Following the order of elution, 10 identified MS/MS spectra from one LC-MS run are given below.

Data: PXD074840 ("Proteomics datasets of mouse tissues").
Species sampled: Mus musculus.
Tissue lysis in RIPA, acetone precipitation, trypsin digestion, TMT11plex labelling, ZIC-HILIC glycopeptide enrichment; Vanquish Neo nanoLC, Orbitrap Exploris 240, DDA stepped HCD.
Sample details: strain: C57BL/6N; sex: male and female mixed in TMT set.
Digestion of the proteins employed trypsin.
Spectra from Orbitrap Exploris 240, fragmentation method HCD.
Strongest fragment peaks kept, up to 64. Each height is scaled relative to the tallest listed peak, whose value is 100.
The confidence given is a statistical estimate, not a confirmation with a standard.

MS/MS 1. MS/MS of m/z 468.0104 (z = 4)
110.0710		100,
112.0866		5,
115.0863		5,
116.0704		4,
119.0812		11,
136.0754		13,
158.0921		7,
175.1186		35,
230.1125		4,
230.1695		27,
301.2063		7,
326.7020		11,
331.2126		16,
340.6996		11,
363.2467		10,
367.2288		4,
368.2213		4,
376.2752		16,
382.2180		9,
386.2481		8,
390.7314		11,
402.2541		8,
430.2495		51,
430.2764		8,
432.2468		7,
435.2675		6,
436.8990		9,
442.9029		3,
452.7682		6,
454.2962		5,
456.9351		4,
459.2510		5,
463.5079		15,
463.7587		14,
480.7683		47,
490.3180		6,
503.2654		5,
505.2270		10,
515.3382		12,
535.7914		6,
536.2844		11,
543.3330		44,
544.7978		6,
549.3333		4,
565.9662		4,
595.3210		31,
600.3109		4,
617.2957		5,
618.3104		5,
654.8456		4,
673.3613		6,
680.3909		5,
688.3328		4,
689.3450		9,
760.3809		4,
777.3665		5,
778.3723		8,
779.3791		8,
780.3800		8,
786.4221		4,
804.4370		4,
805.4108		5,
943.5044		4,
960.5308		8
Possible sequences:
#1 (+229.16)-AEIHTQPSDK(+229.16)ER | 99%
Molecular formula: C74[13C]8H135N21[15N]2O26 | Mass error: -1.7 ppm | From protein: Uncharacterized protein (Q8BR82) | Measured neutral mass: 1868.012 Da
Fragment matches: immonium H (110.0710), immonium R-17 (112.0866), y1-17 (158.0921), y1 (175.1186), int TQ (230.1125), whole tag (230.1695), b1 (301.2063), y3^2 (331.2126), b4^2 (340.6996), b5-18^2 (382.2180), a2 (402.2541), b2 (430.2495), y5^2 (432.2468), y9^3 (442.9029), p-18^4 (463.5079), p-17^4 (463.7587), y6^2 (480.7683), a3 (515.3382), y7-18^2 (535.7914), y7-17^2 (536.2844), b3 (543.3330), y7^2 (544.7978), y8^2 (595.3210), y9-18^2 (654.8456), b4 (680.3909), int PSDK(+229.16)E (786.4221), y6-17 (943.5044), y6 (960.5308)

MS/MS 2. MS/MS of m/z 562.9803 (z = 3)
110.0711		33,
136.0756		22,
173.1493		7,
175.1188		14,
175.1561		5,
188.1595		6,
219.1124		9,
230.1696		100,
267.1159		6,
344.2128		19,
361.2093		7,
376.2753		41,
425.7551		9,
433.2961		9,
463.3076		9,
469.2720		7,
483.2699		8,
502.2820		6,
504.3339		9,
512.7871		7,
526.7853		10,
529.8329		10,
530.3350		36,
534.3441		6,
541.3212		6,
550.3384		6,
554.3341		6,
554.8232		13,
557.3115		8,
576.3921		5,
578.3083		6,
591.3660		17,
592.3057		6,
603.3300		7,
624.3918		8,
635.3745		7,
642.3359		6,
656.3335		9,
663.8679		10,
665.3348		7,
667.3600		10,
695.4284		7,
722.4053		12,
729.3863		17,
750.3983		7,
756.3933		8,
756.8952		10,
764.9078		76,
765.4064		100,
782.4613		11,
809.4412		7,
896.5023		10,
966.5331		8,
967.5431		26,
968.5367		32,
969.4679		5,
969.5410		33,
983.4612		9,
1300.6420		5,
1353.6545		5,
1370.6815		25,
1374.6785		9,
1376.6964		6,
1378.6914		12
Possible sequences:
#1 (+229.16)-MK(+229.16)C(+57.02)SSMQK(+229.16) | 90%
Molecular formula: C62[13C]12H130N15[15N]3O19S3 | Mass error: -2.6 ppm | From protein: Albumin (Alb, P07724) | Measured neutral mass: 1685.919 Da
Fragment matches: whole tag (230.1696), b1 (361.2093), y1 (376.2753), b4^2 (483.2699), y2 (504.3339), b5^2 (526.7853), p-17^3 (557.3115), b6^2 (592.3057), y3 (635.3745), b7^2 (656.3335), y7^2 (663.8679), y4 (722.4053), y5 (809.4412), y6 (969.4679)

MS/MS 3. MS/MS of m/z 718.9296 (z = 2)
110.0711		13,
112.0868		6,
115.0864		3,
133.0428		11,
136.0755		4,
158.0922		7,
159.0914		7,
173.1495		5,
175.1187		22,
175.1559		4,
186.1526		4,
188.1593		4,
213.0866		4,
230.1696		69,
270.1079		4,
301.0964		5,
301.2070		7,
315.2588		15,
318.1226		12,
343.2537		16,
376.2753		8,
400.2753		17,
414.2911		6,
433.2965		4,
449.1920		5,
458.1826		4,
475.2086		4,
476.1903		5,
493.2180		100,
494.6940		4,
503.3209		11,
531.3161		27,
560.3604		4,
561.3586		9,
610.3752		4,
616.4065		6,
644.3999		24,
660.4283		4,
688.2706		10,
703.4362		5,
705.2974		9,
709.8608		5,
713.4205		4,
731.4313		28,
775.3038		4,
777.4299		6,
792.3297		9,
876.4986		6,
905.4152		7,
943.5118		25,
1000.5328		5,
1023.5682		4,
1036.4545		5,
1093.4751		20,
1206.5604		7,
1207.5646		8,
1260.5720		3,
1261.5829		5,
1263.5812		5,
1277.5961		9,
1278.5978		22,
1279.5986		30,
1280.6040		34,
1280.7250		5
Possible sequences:
#1 (+229.16)-ALFVSEQGK(+229.16) | 90%
Molecular formula: C60[13C]8H111N13[15N]2O18 | Mass error: +0.4 ppm | Measured neutral mass: 1435.845 Da
Fragment matches: whole tag (230.1696), b1 (301.2070), y1 (376.2753), b2 (414.2911), y2 (433.2965), b3 (561.3586), b4 (660.4283), y5 (777.4299), b6 (876.4986), y7 (1023.5682)
Apparently also in the isolation window: (+229.16)-LGMLSPDGTC(+57.02)R (2+), giving y1 (175.1187), b2 (400.2753), y4 (493.2180), b3 (531.3161), b4 (644.3999), y6 (705.2974), b5 (731.4313), y7 (792.3297), y8 (905.4152), b7 (943.5118), b8 (1000.5328), y9 (1036.4545), y10 (1093.4751)

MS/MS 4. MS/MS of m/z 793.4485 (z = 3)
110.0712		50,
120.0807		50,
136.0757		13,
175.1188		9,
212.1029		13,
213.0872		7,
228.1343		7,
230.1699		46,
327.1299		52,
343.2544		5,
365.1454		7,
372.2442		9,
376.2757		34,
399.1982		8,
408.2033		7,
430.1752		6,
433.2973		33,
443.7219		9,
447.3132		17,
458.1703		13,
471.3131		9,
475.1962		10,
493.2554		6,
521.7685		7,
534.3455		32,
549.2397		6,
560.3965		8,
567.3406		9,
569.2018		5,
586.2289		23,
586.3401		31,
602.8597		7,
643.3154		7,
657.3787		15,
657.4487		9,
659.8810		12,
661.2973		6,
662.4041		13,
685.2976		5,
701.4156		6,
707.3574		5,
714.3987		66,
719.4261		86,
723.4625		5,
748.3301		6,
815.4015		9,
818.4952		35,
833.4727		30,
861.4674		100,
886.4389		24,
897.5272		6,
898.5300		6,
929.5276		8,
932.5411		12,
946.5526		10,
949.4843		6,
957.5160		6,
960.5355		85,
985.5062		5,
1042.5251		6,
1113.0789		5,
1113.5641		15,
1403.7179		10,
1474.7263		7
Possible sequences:
#1 (+229.16)-K(+229.16)ALSSMGANYSSYLAK(+229.16) | 90%
Molecular formula: C98[13C]12H179N22[15N]3O30S | Mass error: -2.0 ppm | From protein: Troponin T, fast skeletal muscle (Tnnt3, Q9QZ47) | Measured neutral mass: 2377.324 Da
Fragment matches: immonium Y (136.0757), whole tag (230.1699), y1 (376.2757), y2 (447.3132), y3 (560.3965), b7^2 (567.3406), b8^2 (602.8597), b9^2 (659.8810), y4 (723.4625), y6 (897.5272), y6 iso1 (898.5300), b14-18^2 (957.5160)

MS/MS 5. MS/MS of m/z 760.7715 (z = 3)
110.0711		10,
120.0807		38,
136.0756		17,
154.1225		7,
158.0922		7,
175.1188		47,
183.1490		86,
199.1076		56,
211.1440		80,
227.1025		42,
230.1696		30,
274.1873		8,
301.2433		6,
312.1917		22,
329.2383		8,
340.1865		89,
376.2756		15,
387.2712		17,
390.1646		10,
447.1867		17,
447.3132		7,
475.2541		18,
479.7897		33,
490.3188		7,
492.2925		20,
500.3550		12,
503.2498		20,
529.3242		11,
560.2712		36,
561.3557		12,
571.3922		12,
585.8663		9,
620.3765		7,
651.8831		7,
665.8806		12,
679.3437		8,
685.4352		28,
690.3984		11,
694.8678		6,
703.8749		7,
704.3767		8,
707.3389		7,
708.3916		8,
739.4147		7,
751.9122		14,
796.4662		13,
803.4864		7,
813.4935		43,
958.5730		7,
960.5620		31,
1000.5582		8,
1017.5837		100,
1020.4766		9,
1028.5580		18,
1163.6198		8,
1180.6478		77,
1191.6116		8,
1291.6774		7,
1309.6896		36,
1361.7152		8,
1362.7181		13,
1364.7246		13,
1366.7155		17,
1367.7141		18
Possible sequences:
#1 (+229.16)-K(+229.16)QQDVLC(+57.02)FLEANK(+229.16) | 90%
Molecular formula: C93[13C]12H173N22[15N]3O28S | Mass error: +0.5 ppm | From protein: Adapter Sh3bgrl (Sh3bgrl, Q9JJU8) | Measured neutral mass: 2279.293 Da
Fragment matches: immonium F (120.0807), whole tag (230.1696), y1 (376.2756), b4^2 (479.7897), y2 (490.3188), b5^2 (529.3242), y3 (561.3557), b6^2 (585.8663), b7^2 (665.8806), y4 (690.3984), b8^2 (739.4147), y5 (803.4864), b4 (958.5730)

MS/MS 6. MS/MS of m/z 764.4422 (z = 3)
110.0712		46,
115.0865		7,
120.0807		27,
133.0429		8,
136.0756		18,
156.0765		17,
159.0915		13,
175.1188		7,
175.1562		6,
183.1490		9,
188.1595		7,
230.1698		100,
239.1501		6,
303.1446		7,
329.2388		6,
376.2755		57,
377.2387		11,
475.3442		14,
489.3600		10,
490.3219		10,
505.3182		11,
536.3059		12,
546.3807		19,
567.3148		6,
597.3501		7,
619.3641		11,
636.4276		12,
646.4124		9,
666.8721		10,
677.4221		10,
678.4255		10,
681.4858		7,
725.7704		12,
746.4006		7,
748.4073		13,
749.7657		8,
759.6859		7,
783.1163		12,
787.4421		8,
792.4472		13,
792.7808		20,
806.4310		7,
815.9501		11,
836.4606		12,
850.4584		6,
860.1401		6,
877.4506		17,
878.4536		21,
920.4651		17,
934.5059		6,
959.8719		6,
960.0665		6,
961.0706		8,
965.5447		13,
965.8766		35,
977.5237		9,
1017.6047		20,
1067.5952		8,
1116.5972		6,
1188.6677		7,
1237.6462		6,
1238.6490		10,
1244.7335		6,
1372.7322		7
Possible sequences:
#1 (+229.16)-VLGFC(+57.02)QLNLPSGK(+229.16)FPR | 90%
Molecular formula: C100[13C]8H173N25[15N]2O25S | Mass error: +1.0 ppm | From protein: Sodium/potassium-transporting ATPase subunit alpha-2 (Atp1a2, Q6PIE5) | Measured neutral mass: 2290.305 Da
Fragment matches: immonium F (120.0807), immonium C(cam) (133.0429), y1 (175.1188), whole tag (230.1698), b1 (329.2388), b4 (646.4124), b6 (934.5059), y7 (1017.6047), y9 (1244.7335)
Apparently also in the isolation window: (+229.16)-FLEEEVRPLLK(+229.16)PYGNEMAVK(+229.16) (4+), giving y1 (376.2755), y2 (475.3442), b2 (490.3219), y3 (546.3807), b3 (619.3641), y4 (677.4221), b4 (748.4073), b5 (877.4506), y7 (977.5237), y9 (1237.6462)

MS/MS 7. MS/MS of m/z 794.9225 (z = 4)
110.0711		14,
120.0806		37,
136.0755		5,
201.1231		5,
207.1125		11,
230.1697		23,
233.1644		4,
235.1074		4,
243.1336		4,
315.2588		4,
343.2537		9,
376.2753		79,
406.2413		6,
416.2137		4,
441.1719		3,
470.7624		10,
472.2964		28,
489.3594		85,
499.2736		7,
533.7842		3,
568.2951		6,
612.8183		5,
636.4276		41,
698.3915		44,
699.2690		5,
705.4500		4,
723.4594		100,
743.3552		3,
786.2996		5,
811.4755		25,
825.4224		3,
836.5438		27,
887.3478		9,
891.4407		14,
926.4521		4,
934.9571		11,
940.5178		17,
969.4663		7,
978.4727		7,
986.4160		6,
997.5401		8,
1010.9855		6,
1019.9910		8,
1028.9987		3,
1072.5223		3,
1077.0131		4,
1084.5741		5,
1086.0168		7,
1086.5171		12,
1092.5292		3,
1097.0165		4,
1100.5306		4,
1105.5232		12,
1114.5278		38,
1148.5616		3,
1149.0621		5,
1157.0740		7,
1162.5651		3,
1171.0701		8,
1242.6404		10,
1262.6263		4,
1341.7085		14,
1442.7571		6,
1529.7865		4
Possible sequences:
#1 (+229.16)-IEPELEGSSAVTSHDSSTNGLISFIK(+229.16) | 99%
Molecular formula: C133[13C]8H228N32[15N]2O48 | Mass error: -1.4 ppm | From protein: Glucose-6-phosphate isomerase (Gpi, P06745) | Measured neutral mass: 3175.661 Da
Fragment matches: immonium H (110.0711), immonium F (120.0806), int VT (201.1231), int SF-28 (207.1125), whole tag (230.1697), int SF (235.1074), int EL (243.1336), a1 (315.2588), b1 (343.2537), y1 (376.2753), int TSHD (441.1719), b2 (472.2964), y2 (489.3594), y3 (636.4276), b4 (698.3915), y4-18 (705.4500), y4 (723.4594), b5 (811.4755), y5 (836.5438), b15^2 (891.4407), b16^2 (934.9571), b6 (940.5178), b17-18^2 (969.4663), b17^2 (978.4727), b7 (997.5401), b18-18^2 (1019.9910), b18^2 (1028.9987), b19-18^2 (1077.0131), b8 (1084.5741), b19^2 (1086.0168), b19^2 iso1 (1086.5171), b20-18^2 (1105.5232), b20^2 (1114.5278), b21-17^2 (1162.5651), b21^2 (1171.0701), b10 (1242.6404), b23-17^2 (1262.6263), b11 (1341.7085), b12 (1442.7571), b13 (1529.7865)

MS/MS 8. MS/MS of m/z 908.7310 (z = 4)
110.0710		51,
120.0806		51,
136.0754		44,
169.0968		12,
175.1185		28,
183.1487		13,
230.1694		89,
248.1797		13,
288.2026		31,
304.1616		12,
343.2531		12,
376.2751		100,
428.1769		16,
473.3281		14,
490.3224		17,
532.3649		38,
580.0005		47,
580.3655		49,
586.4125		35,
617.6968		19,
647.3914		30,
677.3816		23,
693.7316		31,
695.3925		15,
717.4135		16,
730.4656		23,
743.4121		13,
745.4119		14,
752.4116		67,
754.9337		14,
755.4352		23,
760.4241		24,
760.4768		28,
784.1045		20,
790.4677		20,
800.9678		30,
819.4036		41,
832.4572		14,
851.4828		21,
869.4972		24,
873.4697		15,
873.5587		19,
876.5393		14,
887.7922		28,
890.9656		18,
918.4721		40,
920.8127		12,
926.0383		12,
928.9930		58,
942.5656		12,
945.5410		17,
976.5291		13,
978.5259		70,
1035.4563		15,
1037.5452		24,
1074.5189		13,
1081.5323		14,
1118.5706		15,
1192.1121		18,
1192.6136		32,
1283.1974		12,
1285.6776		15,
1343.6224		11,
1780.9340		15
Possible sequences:
#1 (+229.16)-ASNTSEVYFDGVK(+229.16)VPSENVLGEVGDGFK(+229.16) | 90%
Molecular formula: C154[13C]12H258N35[15N]3O52 | Mass error: -2.1 ppm | From protein: Very long-chain specific acyl-CoA dehydrogenase, mitochondrial (Acadvl, P50544) | Measured neutral mass: 3630.895 Da
Fragment matches: immonium F (120.0806), immonium Y (136.0754), whole tag (230.1694), y1 (376.2751), int PSEN (428.1769), y3 (580.3655), y4-18 (677.3816), y4 (695.3925), y5 (752.4116), b6 (819.4036), y6 (851.4828), b7 (918.4721), b13^2 (928.9930), b14^2 (978.5259), y8 (1037.5452), b8 (1081.5323), b18^2 (1192.1121), b18^2 iso1 (1192.6136), b10 (1343.6224)

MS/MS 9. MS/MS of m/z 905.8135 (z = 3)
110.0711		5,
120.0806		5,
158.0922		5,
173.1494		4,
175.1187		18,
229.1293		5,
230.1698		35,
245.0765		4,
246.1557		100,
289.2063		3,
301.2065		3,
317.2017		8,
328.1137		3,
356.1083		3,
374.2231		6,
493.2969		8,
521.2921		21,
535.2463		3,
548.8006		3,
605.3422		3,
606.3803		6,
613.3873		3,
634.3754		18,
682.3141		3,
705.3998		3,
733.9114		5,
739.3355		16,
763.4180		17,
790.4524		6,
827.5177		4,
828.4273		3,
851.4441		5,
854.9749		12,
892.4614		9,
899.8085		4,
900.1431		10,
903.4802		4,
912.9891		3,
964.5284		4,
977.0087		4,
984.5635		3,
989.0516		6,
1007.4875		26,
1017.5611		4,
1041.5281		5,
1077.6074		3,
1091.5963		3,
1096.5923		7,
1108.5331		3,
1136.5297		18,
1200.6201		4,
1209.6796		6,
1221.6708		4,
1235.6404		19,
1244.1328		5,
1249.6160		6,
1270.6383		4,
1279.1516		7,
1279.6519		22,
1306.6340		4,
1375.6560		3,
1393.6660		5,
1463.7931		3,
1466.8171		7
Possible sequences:
#1 (+229.16)-SGFIEEDELGSILK(+229.16)GFSSDAR | 99%
Molecular formula: C114[13C]8H193N27[15N]2O40 | Mass error: +0.7 ppm | From protein: Parvalbumin alpha (Pvalb, P32848) | Measured neutral mass: 2714.419 Da
Fragment matches: immonium F (120.0806), y1-17 (158.0922), y1 (175.1187), y2-17 (229.1293), whole tag (230.1698), int ED (245.0765), y2 (246.1557), a1 (289.2063), b1 (317.2017), b2 (374.2231), a3 (493.2969), b3 (521.2921), y5 (535.2463), y8^2 (548.8006), y9^2 (605.3422), a4 (606.3803), b4 (634.3754), y6 (682.3141), y11^2 (705.3998), y12^2 (733.9114), y7 (739.3355), b5 (763.4180), y13^2 (790.4524), y14^2 (854.9749), b6 (892.4614), p-18^3 (899.8085), p-17^3 (900.1431), y15-18^2 (903.4802), y16^2 (977.0087), b14^2 (989.0516), b7 (1007.4875), b15^2 (1017.5611), y17^2 (1041.5281), y8 (1096.5923), a8 (1108.5331), b8 (1136.5297), y9 (1209.6796), b19^2 (1235.6404), b9 (1249.6160), b10 (1306.6340), b11-18 (1375.6560), b11 (1393.6660), y12 (1466.8171)

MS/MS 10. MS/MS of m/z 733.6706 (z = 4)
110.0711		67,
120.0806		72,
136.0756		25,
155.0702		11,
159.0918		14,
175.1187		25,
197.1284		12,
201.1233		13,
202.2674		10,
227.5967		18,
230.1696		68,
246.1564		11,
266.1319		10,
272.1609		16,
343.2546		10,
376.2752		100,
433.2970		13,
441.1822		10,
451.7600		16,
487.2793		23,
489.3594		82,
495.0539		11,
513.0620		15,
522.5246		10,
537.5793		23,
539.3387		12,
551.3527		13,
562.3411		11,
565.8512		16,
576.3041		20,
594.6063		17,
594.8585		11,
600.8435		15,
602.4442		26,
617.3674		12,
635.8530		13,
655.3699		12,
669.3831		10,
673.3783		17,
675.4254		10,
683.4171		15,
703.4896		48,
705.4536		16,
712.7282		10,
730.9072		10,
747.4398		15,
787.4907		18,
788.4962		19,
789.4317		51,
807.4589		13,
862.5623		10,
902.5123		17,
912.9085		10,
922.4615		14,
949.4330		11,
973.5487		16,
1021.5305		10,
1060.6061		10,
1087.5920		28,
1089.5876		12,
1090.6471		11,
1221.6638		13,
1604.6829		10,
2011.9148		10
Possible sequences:
#1 (+229.16)-VNTSSALANISLALEQGC(+57.02)AVTLLK(+229.16) | 90%
Molecular formula: C122[13C]8H225N31[15N]2O40S | Mass error: +0.6 ppm | Measured neutral mass: 2930.653 Da
Fragment matches: whole tag (230.1696), int SAL (272.1609), y1 (376.2752), y2 (489.3594), y3 (602.4442), y4 (703.4896), b6 (789.4317), b7 (902.5123), b8 (973.5487), b9 (1087.5920), y8 (1090.6471)